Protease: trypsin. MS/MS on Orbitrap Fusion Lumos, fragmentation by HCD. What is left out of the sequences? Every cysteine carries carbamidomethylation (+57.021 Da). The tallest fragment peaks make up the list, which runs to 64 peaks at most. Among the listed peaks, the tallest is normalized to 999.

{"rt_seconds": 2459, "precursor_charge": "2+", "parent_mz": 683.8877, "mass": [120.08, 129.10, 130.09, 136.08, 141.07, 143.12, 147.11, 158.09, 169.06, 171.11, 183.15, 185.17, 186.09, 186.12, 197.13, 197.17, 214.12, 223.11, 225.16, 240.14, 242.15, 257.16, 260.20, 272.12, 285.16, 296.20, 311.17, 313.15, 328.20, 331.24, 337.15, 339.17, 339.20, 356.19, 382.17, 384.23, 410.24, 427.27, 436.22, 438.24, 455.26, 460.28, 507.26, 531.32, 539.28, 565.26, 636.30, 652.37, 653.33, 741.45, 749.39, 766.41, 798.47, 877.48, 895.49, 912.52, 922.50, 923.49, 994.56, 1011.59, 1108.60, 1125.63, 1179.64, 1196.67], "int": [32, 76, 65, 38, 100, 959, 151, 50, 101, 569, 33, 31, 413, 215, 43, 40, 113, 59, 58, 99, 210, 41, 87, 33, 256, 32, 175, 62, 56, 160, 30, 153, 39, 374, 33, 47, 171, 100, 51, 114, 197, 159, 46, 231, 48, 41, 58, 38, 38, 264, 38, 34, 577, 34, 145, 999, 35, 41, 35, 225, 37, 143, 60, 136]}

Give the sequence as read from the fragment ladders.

Given a precursor m/z of 683.8877 and a charge of 2+, the neutral mass equals 1365.761 Da.

y ladder, starting at 19.018 for water plus a proton, read from the C-terminus:
y1 147.11: +128.09 = K
y2 260.20: +113.09 = L/I
y3 331.24: +71.04 = A
y4 460.28: +129.04 = E
y5 531.32: +71.04 = A
y7 741.45: +210.13 = a gap (could be L/I + P, in either order)
y8 798.47: +57.02 = G
y9 912.52: +114.05 = N
y10 1011.59: +99.07 = V
y11 1125.63: +114.04 = N
y12 1196.67: +71.04 = A
What remains between the final y ion and the whole peptide (MH+)? 170.10 = a gap (could be A + V, or G + L/I, in either order)

The b series goes from the N-terminus, and its starting value is a proton (1.007):
b2 171.11: +170.10 = a gap (could be A + V, or G + L/I, in either order)
b3 242.15: +71.04 = A
b4 356.19: +114.04 = N
b5 455.26: +99.07 = V

These singly charged ions give only part of the sequence: [170.10]ANVNG[210.13]AEALK. L is written for L/I.

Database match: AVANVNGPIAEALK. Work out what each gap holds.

The gap of 170.10 is AV, calculated 170.106.
The gap of 210.13 is PI, calculated 210.137.
Peptide mass: 1365.762 Da (calculated).

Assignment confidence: firm
Assigned peaks: 147.11 (y1), 260.20 (y2), 331.24 (y3), 460.28 (y4), 531.32 (y5), 741.45 (y7), 798.47 (y8), 912.52 (y9), 1011.59 (y10), 1125.63 (y11), 1196.67 (y12), 171.11 (b2), 242.15 (b3), 356.19 (b4), 455.26 (b5), 129.10 (y1-H2O), 130.09 (y1-NH3), 895.49 (y9-NH3), 994.56 (y10-NH3), 1108.60 (y11-NH3), 1179.64 (y12-NH3), 339.17 (b4-NH3), 438.24 (b5-NH3), 143.12 (a2), 328.20 (a4), 427.27 (a5), 158.09 (int(AN-CO)), 186.09 (int(AN)), 186.12 (int(NV-CO)), 214.12 (int(NV)), 272.12 (int(AEA)), 285.16 (int(VAN)), 339.20 (int(GPIA)), 384.23 (int(VANV))